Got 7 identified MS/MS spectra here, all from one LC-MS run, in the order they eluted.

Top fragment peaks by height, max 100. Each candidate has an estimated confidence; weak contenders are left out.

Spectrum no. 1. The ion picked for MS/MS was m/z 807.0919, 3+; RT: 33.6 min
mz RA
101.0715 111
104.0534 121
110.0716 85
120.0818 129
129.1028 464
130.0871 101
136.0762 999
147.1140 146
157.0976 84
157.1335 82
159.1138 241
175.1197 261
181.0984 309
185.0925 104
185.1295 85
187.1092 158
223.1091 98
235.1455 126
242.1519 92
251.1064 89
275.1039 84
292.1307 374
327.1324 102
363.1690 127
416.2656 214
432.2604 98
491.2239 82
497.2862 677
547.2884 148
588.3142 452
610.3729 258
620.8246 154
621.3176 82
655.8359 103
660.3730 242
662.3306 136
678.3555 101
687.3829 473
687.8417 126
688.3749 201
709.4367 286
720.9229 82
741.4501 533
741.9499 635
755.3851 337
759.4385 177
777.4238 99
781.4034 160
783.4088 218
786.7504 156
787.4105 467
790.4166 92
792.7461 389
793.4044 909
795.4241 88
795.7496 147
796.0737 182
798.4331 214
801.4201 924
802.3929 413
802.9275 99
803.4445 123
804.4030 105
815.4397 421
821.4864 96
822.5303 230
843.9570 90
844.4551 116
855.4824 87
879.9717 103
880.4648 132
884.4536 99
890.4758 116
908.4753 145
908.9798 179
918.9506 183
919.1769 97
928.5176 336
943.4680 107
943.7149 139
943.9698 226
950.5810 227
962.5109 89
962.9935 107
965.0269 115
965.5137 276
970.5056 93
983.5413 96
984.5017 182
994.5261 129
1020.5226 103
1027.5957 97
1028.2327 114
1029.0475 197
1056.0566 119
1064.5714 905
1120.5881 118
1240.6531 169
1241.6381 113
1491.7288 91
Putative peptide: YQAQIEMRDVGTVIQVGDGIAR
Probability correct: 0.99
Fragment matches:
175.12,y1 +R
416.27,y4 +GIA
588.31,y6 +GD
687.38,y7 +V
815.44,y8 +Q
928.52,y9 +I
1027.60,y10 +V
843.96,y16^2
908.48,y17^2 +E
965.03,y18^2 +I
1029.05,y19^2 +Q
1064.57,y20^2 +A
292.13,b2 +YQ
363.17,b3 +A
491.22,b4 +Q
1491.73,b13
1020.52,y19-NH3^2
1056.06,y20-NH3^2
275.10,b2-NH3
687.84,b12-H2O^2
801.42,parent-NH3^3
242.15,GIA internal
101.07,imm. Q
104.05,imm. M
136.08,imm. Y
844.46,y16^2 iso1
908.98,y17^2 iso1

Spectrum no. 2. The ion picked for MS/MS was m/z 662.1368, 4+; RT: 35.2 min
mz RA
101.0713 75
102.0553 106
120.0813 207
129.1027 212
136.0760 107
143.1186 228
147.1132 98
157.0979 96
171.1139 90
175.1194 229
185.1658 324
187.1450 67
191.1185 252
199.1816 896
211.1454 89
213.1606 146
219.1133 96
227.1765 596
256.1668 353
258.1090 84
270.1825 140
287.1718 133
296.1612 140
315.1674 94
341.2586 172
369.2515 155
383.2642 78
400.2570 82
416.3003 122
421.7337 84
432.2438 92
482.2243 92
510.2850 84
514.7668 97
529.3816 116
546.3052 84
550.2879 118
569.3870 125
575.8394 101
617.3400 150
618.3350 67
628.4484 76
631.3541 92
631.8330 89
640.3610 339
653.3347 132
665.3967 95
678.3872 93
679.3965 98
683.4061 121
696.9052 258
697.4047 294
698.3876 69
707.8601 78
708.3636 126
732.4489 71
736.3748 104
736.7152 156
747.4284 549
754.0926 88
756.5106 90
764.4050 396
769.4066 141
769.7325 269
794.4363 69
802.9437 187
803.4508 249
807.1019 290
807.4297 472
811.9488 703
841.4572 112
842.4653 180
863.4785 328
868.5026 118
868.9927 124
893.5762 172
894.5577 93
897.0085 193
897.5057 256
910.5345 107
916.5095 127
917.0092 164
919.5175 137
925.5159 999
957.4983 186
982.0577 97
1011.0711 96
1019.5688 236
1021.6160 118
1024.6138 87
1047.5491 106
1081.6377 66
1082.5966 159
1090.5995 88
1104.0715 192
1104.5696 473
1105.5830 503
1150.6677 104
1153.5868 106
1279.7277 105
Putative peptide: VGVILGSGIGGIETLEEQHQVLLKR
Probability correct: 0.90
Fragment matches:
175.12,y1 +R
416.30,y3 +LK
529.38,y4 +L
628.45,y5 +V
756.51,y6 +Q
893.58,y7 +H
1150.67,y9 +EQ
575.84,y9^2
1279.73,y10 +E
640.36,y10^2
696.91,y11^2 +L
747.43,y12^2 +T
811.95,y13^2 +E
868.50,y14^2 +I
897.01,y15^2 +G
925.52,y16^2 +G
617.34,y16^3
982.06,y17^2 +I
1082.60,y20^2 +GSG
157.10,b2 +VG
256.17,b3 +V
369.25,b4 +I
683.41,b8
910.53,b11 +IGG
631.35,y10-H2O^2
802.94,y13-H2O^2
916.51,y16-H2O^2
917.01,y16-NH3^2
665.40,b8-H2O
129.10,a2
341.26,a4
270.18,GVI internal
315.17,LGSG internal
383.26,GVIL internal
101.07,imm. Q
102.06,imm. E
697.40,y11^2 iso1
803.45,y13-H2O^2 iso1
897.51,y15^2 iso1
Likely also present: IIIVDTTLRDGEQTAGVVFANREK, 4+, precursor 662.11. Ions: y1 147.11, b2 227.18, y4 546.31, y6 764.41, y7 863.48, y9 1019.57, y10 1090.60

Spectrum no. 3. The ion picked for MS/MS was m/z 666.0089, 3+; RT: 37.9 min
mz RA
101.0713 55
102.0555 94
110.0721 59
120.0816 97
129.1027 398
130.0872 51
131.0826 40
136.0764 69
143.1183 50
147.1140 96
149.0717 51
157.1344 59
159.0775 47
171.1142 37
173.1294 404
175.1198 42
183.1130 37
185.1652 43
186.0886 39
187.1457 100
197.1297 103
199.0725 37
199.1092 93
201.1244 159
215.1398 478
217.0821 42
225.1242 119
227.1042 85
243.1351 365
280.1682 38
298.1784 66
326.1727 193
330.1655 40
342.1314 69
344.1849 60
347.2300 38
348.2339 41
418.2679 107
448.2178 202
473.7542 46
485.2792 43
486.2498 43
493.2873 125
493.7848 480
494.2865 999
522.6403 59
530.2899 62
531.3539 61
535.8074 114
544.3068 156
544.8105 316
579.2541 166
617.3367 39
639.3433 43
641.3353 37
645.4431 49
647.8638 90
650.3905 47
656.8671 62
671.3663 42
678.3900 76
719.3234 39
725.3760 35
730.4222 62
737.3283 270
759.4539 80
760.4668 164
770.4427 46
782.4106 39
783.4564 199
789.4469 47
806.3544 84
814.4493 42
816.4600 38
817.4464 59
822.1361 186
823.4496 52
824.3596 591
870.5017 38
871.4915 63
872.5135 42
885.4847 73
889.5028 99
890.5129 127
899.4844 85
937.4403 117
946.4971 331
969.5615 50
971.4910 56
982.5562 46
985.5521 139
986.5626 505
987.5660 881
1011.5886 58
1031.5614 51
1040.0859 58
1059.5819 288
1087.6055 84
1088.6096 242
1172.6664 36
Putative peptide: IKVM[Oxidation]EISELLSASMGRES
Probability correct: 0.99
Fragment matches:
448.22,y4
579.25,y5 +M
737.33,y7 +AS
824.36,y8 +S
937.44,y9 +L
617.34,b5
730.42,b6 +I
817.45,b7 +S
946.50,b8 +E
473.75,b8^2
1059.58,b9 +L
530.29,b9^2
1172.67,b10 +L
217.08,y2-H2O
719.32,y7-H2O
806.35,y8-H2O
656.87,b12-H2O^2
102.06,imm. E

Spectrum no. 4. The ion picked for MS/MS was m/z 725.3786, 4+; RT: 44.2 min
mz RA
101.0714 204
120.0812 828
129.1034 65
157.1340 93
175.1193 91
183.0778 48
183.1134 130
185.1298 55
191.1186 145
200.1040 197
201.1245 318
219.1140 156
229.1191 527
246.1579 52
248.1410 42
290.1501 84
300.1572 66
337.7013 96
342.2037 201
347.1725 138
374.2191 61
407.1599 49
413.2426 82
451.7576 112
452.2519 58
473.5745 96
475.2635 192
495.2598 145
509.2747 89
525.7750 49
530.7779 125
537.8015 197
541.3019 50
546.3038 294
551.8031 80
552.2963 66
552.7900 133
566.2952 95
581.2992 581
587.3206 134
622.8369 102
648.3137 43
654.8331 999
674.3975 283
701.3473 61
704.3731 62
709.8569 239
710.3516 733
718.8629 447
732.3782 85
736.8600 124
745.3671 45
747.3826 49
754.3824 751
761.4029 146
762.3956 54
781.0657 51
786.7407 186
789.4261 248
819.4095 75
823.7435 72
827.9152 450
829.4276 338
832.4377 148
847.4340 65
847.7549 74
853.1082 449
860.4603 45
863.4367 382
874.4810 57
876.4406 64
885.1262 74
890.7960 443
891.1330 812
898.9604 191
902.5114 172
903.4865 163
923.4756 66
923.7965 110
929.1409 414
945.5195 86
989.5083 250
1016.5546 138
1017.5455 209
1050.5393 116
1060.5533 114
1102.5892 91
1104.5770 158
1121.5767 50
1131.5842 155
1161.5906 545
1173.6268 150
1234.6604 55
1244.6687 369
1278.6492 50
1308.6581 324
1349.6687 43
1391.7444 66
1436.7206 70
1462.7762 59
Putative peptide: LDLAQYRELAAFAQFGSDLDKATQAR
Probability correct: 0.99
Fragment matches:
175.12,y1 +R
246.16,y2 +A
374.22,y3 +Q
475.26,y4 +T
546.30,y5 +A
674.40,y6 +K
337.70,y6^2
789.43,y7 +D
902.51,y8 +L
451.76,y8^2
1017.55,y9 +D
509.27,y9^2
1104.58,y10 +S
552.79,y10^2
1161.59,y11 +G
581.30,y11^2
1308.66,y12 +F
654.83,y12^2
1436.72,y13 +Q
718.86,y13^2
754.38,y14^2 +A
827.92,y15^2 +F
863.44,y16^2 +A
898.96,y17^2 +A
732.38,y20^3 +REL
786.74,y21^3 +Y
829.43,y22^3 +Q
853.11,y23^3 +A
890.80,y24^3 +L
929.14,y25^3 +D
229.12,b2 +LD
342.20,b3 +L
413.24,b4 +A
541.30,b5 +Q
704.37,b6 +Y
860.46,b7 +R
989.51,b8 +E
495.26,b8^2
1102.59,b9 +L
551.80,b9^2
1173.63,b10 +A
587.32,b10^2
1244.67,b11 +A
622.84,b11^2
1391.74,b12 +F
1462.78,b13 +A
885.13,b24^3
709.86,y13-H2O^2
710.35,y13-NH3^2
745.37,y14-H2O^2
819.41,y15-NH3^2
201.12,a2
157.13,LA-CO internal
185.13,LA internal
191.12,AF-CO internal
200.10,AQ internal
219.11,AF internal
290.15,AAF internal
300.16,DLA internal
347.17,FAQ internal
407.16,FGSD internal
101.07,imm. Q
120.08,imm. F
891.13,y24^3 iso1

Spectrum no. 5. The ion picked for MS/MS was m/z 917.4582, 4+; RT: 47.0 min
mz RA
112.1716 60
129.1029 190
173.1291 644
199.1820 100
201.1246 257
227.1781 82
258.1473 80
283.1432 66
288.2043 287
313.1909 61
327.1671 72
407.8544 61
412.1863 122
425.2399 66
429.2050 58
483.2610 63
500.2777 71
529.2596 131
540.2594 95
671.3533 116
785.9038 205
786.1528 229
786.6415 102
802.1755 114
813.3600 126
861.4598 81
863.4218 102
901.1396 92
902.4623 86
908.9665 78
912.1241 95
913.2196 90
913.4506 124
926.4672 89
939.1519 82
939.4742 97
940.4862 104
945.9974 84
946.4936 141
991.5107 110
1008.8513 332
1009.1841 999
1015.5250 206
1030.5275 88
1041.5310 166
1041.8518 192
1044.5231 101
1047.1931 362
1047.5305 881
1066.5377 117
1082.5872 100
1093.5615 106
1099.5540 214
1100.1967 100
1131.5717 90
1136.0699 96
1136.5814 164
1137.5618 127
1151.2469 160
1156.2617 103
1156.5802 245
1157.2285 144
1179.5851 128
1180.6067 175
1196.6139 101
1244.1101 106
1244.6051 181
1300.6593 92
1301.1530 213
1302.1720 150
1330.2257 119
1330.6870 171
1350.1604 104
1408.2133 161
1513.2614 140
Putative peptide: SLGNGVDPIDVIESHGADSLRFMLVTGNTPGNDLR
Probability correct: 0.90
Fragment matches:
288.20,y2 +LR
671.35,y6
1044.52,y10
946.00,y17^2
1136.07,y21^2
1179.59,y22^2 +S
1244.11,y23^2 +E
1300.66,y24^2 +I
1350.16,y25^2 +V
1008.85,y28^3 +PID
1047.19,y29^3 +D
1156.26,y33^3
201.12,b2 +SL
258.15,b3 +G
429.21,b5 +NG
1180.61,b12
327.17,y6-H2O^2
1030.53,y19-NH3^2
412.19,b5-NH3
1131.57,b22-H2O^2
173.13,a2
913.22,parent-NH3^4
425.24,VDPI internal
946.49,y17^2 iso1
1009.18,y28^3 iso1
1047.53,y29^3 iso1
1136.58,y21^2 iso1
1244.61,y23^2 iso1
1301.15,y24^2 iso1

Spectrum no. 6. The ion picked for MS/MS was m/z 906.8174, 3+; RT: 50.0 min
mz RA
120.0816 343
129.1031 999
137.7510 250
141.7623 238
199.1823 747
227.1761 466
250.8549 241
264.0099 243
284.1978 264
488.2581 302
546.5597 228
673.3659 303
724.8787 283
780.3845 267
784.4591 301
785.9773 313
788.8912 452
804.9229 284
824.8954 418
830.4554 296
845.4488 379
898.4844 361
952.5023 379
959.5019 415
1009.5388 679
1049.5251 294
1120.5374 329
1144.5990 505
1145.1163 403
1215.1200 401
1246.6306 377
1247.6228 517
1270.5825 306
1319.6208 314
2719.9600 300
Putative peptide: ILGM[Oxidation]GDVLTLIEKAQANFDAEQVAR
Probability correct: 0.90
Fragment matches:
673.37,y6
1120.54,y10
788.89,y14^2
952.50,y17^2 +TLI
1144.60,y21^2
1246.63,y23^2 +GM[Oxidation]
227.18,b2 +IL
284.20,b3 +G
488.26,b5 +M[Oxidation]G
780.38,y14-NH3^2
199.18,a2
120.08,imm. F

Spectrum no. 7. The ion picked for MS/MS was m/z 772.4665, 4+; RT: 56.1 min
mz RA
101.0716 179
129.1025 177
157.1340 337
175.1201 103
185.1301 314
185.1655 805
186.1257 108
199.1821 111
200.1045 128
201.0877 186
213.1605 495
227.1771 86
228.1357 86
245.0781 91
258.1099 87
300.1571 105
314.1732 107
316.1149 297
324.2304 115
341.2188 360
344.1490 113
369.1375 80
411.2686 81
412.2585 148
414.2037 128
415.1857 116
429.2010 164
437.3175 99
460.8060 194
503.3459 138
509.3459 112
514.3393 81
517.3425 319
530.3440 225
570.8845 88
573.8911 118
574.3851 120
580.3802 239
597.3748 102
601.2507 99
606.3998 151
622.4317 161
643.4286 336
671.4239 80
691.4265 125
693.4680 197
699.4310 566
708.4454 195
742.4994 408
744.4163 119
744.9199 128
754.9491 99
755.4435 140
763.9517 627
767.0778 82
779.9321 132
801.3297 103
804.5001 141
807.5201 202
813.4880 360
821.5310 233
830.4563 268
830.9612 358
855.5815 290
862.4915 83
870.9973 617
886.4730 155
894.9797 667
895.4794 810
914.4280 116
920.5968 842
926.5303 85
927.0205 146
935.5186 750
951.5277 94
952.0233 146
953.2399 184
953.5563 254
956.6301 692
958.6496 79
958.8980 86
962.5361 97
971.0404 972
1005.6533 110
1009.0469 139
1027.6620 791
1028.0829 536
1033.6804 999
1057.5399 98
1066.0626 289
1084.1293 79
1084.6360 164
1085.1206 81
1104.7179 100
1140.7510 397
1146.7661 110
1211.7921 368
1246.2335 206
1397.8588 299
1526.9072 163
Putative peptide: IVQAGKPLLIIAEDVEGEALATLVLNKLR
Probability correct: 0.99
Fragment matches:
175.12,y1 +R
530.34,y4 +NKL
643.43,y5 +L
742.50,y6 +V
855.58,y7 +L
956.63,y8 +T
1027.66,y9 +A
514.34,y9^2
1140.75,y10 +L
570.88,y10^2
1211.79,y11 +A
606.40,y11^2
1397.86,y13 +GE
699.43,y13^2
1526.91,y14 +E
763.95,y14^2
813.49,y15^2 +V
871.00,y16^2 +D
935.52,y17^2 +E
971.04,y18^2 +A
1084.13,y20^2 +II
958.90,y27^3
213.16,b2 +IV
341.22,b3 +Q
412.26,b4 +A
597.37,b6 +GK
807.52,b8 +PL
920.60,b9 +L
460.81,b9^2
1033.68,b10 +I
517.34,b10^2
1146.77,b11 +I
573.89,b11^2
754.95,y14-H2O^2
755.44,y14-NH3^2
862.49,y16-NH3^2
927.02,y17-NH3^2
962.54,y18-NH3^2
185.17,a2
157.13,IA-CO internal
185.13,IA internal
186.13,GK internal
199.18,LL-CO internal
200.10,QA internal
201.09,AE internal
227.18,LL internal
228.14,VQ internal
245.08,ED internal
258.11,GEA internal
314.17,IAE internal
316.11,AED internal
324.23,PLL internal
344.15,EDV internal
415.19,AEDV internal
429.20,IAED internal
437.32,PLLI internal
101.07,imm. Q
1084.64,y20^2 iso1

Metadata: The biological material was derived from Desulfofundulus sp. TPOSR. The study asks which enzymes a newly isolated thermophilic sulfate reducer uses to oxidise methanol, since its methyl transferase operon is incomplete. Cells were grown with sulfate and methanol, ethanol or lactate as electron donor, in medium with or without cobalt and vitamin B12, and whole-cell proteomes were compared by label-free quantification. Sample conditions: strain: TPOSR (DSM 110707); genome: GCF_011393055.1; material: cells; treatment: lactate (20 mM) as electron donor; time: mid-exponential phase. The digest was prepared with trypsin. Mass spectrometer Orbitrap Exploris 480, fragmentation HCD.